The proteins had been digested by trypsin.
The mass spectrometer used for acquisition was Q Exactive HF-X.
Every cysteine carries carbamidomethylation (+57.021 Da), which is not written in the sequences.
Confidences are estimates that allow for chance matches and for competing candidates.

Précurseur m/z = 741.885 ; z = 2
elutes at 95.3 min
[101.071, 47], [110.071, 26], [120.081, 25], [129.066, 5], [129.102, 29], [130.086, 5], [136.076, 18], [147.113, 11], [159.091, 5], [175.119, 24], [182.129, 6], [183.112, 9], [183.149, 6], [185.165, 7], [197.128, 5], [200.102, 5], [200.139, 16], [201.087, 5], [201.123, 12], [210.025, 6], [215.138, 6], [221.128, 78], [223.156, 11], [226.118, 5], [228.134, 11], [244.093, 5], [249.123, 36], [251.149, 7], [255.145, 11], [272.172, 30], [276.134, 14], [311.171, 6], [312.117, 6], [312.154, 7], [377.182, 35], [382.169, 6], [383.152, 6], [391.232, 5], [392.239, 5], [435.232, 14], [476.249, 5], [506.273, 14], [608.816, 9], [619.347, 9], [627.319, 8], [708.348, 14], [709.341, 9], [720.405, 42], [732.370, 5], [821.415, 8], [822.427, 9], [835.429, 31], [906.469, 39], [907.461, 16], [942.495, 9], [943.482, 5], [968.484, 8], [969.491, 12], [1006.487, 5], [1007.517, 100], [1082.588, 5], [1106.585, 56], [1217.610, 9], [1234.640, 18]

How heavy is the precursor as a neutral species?
1481.755 Da, from (m/z − 1.00728) × 2.

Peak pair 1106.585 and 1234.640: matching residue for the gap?
The residue matching the gap of 128.055 is glutamine (Q), residue mass 128.059.

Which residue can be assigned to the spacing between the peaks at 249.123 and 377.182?
It works out to 128.059, which fits glutamine (Q) (residue mass 128.059).

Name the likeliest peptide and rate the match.
TFQVTADTLAYPR
Estimated probability: 99%

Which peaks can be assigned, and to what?
1007.517 = y9, 221.128 = a2, 1106.585 = y10, 101.071 = immonium Q, 720.405 = y6, 906.469 = y8, 249.123 = b2, 377.182 = b3, 835.429 = y7, 272.172 = y2, 120.081 = immonium F, 175.119 = y1, 1234.640 = y11, 136.076 = immonium Y, 200.139 = internal-QV-CO, 435.232 = y3, 276.134 = internal-FQ, 506.273 = y4, 201.123 = internal-VT, 255.145 = y2-NH3, 228.134 = internal-QV, 1217.610 = y11-NH3, 183.112 = internal-VT-H2O, 608.816 = y11-H2O 2+, 215.138 = internal-TL, 476.249 = b4, 197.128 = internal-TL-H2O

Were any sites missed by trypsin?
There are none.

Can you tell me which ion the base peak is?
That peak, m/z 1007.517, is y9: the last 9 residues (TADTLAYPR), charge 1+.

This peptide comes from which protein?
beta-mannosidase (DPMN_076550, A0A9D3YNA2, Dreissena polymorpha), residues 80 to 92 (not unique: other genes encoding it, 1).